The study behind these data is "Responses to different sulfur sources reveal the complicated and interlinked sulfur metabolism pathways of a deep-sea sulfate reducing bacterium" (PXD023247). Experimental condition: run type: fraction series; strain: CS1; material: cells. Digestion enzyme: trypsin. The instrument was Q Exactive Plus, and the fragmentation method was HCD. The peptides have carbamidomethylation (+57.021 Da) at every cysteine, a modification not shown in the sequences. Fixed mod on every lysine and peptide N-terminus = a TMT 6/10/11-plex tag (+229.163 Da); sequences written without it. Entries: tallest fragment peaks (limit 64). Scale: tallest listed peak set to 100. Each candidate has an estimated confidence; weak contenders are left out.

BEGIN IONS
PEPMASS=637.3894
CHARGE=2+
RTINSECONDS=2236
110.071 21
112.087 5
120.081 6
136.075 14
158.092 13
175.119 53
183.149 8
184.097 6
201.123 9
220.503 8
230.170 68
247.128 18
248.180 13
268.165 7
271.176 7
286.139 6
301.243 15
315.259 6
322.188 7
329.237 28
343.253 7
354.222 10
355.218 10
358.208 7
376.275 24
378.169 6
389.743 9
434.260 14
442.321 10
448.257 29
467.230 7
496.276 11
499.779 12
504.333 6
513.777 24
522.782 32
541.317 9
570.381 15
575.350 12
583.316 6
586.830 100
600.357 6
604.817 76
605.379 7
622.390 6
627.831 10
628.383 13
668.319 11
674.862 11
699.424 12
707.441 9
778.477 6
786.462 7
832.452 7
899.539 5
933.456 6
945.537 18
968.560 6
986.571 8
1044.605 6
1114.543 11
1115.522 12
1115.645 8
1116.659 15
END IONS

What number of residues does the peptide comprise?
9 residues in total.

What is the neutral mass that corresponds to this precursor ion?
It comes to 1272.764 Da, via (m/z − 1.00728) × 2.

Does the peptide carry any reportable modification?
Modifications to report: none.

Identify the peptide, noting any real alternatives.
VLQESLSLR (confidence 0.99)

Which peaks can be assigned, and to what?
230.170 is tag ion; 175.119 is y1; 329.237 is b1; 945.537 is y8; 301.243 is a1; 570.381 is b3; 158.092 is y1-NH3; 628.383 is parent-H2O^2+; 699.424 is b4; 575.350 is y5; 442.321 is b2; 986.571 is b7; 786.462 is b5; 358.208 is y3-NH3; 832.452 is y7; 271.176 is y2-NH3; 968.560 is b7-H2O; 899.539 is b6; 112.087 is imm(R-NH3)

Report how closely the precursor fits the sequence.
By calculation the m/z is 637.3875, which means an error of +3.0 ppm.

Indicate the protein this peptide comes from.
Sigma-54-dependent Fis family transcriptional regulator (DQK91_04285, A0A6P1ZKP6), residues 129 to 137.

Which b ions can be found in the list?
b1, b2, b3, b4, b5, b6 and b7.